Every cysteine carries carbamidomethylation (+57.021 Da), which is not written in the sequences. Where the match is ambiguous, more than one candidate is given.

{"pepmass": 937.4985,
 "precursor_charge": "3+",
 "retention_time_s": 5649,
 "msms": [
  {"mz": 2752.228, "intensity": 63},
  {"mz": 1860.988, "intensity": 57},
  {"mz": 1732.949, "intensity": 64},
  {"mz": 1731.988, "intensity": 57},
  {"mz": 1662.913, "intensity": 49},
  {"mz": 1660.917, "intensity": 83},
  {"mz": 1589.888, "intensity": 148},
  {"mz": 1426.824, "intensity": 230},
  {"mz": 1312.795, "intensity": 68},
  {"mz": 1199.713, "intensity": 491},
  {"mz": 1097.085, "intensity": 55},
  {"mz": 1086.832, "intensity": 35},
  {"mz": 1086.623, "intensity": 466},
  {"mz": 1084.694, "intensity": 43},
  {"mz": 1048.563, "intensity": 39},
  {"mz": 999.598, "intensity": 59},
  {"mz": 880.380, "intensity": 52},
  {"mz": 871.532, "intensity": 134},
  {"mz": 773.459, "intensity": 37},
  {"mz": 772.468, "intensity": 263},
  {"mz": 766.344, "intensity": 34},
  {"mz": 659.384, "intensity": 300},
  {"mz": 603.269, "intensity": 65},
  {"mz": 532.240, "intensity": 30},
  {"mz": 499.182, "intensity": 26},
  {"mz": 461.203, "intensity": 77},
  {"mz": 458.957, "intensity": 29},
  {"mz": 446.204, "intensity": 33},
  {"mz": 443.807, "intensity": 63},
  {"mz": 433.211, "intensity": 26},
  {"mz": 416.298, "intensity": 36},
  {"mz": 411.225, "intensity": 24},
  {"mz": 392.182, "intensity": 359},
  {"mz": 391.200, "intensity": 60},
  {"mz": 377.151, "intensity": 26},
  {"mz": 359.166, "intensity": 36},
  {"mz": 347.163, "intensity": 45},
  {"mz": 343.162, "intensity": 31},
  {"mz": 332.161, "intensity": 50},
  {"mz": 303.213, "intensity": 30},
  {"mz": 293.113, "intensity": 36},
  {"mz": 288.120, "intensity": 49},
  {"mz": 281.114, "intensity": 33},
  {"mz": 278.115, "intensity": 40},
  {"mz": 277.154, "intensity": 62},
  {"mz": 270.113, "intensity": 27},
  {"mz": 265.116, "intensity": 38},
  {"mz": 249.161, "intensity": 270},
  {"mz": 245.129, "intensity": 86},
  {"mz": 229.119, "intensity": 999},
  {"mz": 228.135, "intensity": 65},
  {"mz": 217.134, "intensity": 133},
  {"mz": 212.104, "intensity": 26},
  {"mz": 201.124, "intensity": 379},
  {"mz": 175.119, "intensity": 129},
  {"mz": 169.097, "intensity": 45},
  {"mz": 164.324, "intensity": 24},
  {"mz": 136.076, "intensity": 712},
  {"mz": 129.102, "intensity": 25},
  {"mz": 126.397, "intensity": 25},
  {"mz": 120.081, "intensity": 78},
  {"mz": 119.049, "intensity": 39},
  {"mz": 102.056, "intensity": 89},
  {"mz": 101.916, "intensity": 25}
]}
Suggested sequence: VEYINPFSEAAYNILSQVLGGEIKR
Confidence: 99%
Bonds covered: 17 of 24
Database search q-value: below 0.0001
From protein: Chemotaxis protein CheX (cheX, A0A0B7GUY3)
Position in protein: 3-27
Precursor neutral mass: 2809.474 Da
Residues whose order the peaks leave open: V1-E2, I4-S8, G20-E22
Explained peaks: 229.119 = b2, 136.076 = Y immonium, 1199.713 = y11, 1086.623 = y10, 201.124 = a2, 392.182 = b3, 659.384 = y6, 249.161 = internal YI-CO, 772.468 = y7, 1426.824 = y13, 1589.888 = y14, 871.532 = y8, 217.134 = internal PF-CO, 175.119 = y1, 102.056 = E immonium, 245.129 = internal PF, 1660.917 = y15, 120.081 = F immonium, 461.203 = internal PFSE, 1312.795 = y12, 228.135 = internal IN, 277.154 = internal YI, 391.200 = internal YIN, 999.598 = y9, 1731.988 = y16, 1860.988 = y17, 332.161 = internal PFS, 288.120 = internal SEA, 278.115 = internal YN, 265.116 = internal EY-CO, 293.113 = internal EY, 416.298 = y3, 446.204 = internal NPFS, 532.240 = internal PFSEA, 303.213 = y2, 212.104 = internal NP

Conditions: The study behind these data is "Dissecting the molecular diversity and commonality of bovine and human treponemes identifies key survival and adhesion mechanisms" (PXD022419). Digest: trypsin. Instrument: Q Exactive.